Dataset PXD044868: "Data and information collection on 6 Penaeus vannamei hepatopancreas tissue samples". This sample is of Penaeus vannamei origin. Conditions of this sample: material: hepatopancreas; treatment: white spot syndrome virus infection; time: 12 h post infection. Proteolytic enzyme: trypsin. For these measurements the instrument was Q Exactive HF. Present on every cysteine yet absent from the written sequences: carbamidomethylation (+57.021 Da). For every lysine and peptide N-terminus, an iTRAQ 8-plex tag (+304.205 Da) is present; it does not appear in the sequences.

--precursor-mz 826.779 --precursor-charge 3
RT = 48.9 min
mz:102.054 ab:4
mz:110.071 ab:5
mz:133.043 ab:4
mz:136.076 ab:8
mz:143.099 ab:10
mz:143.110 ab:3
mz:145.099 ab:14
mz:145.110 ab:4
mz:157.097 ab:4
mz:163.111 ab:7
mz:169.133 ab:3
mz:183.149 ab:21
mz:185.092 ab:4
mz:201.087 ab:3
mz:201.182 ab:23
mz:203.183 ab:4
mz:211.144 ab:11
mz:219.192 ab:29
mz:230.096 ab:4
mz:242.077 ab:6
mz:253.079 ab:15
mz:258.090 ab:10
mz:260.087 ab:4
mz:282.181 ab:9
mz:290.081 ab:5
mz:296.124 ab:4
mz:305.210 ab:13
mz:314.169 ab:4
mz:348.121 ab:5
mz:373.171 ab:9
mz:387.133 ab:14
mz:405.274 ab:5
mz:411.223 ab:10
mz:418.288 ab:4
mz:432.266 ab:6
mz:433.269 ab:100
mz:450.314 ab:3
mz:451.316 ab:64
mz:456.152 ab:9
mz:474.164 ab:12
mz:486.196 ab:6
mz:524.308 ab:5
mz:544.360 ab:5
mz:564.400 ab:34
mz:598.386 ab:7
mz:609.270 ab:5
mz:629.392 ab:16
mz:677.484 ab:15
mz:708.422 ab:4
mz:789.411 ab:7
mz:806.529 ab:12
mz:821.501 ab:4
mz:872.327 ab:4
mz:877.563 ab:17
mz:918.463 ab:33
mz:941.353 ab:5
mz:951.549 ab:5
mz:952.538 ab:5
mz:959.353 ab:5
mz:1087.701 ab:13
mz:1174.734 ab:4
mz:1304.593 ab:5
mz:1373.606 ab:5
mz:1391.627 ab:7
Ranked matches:
  QPVCEPCESPIAELIK (99%)
PTMs: only the fixed ones
Chemical formula: C94[13C]14H180N26[15N]2O33S2
Intensity explained: 68%
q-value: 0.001
From protein: Stylicin 2 (STY2, A0A2U9K6L8)
Protein's organism: Penaeus vannamei
Measured neutral mass: 2477.315 Da
Stretches of unproven order: P2-V3, P6-E8, P10-I11
Marked peaks: 451.316: y(1); 564.400: y(2); 677.484: y(3); 806.529: y(4); 877.563: y(5); 1087.701: y(7); 544.360: y(7)++; 1174.734: y(8); 433.269: b(1); 629.392: b(3); 789.411: b(4); 918.463: b(5); 1304.593: b(8); 1391.627: b(9); 1373.606: b(9)-H2O; 405.274: a(1); 157.097: internal SP-CO; 183.149: internal PI-CO; 185.092: internal SP; 201.087: internal AE; 211.144: internal PI; 230.096: internal PC-CO; 258.090: internal PC; 282.181: internal PIA; 290.081: internal CE; 314.169: internal IAE; 387.133: internal CEP; 411.223: internal PIAE; 474.164: internal PCES; 524.308: internal PIAEL; 102.054: Imm-E; 133.043: Imm-C(cam); 305.210: cleaved tag